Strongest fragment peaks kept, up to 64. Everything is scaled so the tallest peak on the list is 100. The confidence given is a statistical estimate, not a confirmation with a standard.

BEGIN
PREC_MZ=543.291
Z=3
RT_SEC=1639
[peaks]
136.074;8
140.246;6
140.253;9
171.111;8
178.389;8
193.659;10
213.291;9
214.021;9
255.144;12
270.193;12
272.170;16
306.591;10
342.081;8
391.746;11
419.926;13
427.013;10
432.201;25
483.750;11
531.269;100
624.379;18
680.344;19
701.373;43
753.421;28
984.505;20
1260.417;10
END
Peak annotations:
171.111	LG internal
255.144	y2-NH3
270.193	b2
272.170	y2
432.201	y3
483.750	b10-H2O 2+
531.269	y4
624.379	b6
701.373	y6
753.421	b7
984.505	b10
First choice: LRPSLGESSGIVC[Carbamidomethyl]PR (99%)
Formula: C68H118N22O22S
Calculated monoisotopic mass: 1626.8512 Da
Intensity explained: 67%
Bond coverage: 8 of 14
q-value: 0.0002
Order not fixed by the main ion series: L1-R2, P3-G6, P14-R15

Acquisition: Proteolytic enzyme: trypsin. Fragmentation: HCD; instrument: Orbitrap Fusion Lumos.